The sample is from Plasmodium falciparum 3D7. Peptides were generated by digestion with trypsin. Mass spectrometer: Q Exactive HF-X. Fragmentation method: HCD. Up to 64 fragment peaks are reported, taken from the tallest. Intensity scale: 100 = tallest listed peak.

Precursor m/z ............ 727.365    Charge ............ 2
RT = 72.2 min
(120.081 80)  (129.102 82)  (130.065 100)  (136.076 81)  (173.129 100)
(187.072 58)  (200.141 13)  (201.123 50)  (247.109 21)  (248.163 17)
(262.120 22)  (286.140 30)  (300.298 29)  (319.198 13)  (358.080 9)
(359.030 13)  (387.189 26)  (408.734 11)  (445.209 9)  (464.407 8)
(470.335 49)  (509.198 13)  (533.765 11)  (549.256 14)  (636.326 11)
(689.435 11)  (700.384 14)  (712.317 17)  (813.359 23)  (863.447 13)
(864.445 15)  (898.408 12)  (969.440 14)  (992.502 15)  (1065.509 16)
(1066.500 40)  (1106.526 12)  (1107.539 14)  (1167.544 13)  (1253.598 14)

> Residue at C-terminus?
The residue is lysine (K).

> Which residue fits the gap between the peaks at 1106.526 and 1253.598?
The match is phenylalanine (F): gap 147.072, residue mass 147.068.

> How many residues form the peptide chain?
The peptide is 12 residues long.

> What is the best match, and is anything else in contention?
SIFNEYDDPILK, 99%

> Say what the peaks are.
{"173.129": "a2", "129.102": "y1-H2O", "136.076": "imm. Y", "120.081": "imm. F", "201.123": "b2", "470.335": "y4", "992.502": "y8", "700.384": "y6", "1107.539": "y9 M+1", "1253.598": "y10", "863.447": "y7", "1106.526": "y9", "445.209": "b4-NH3"}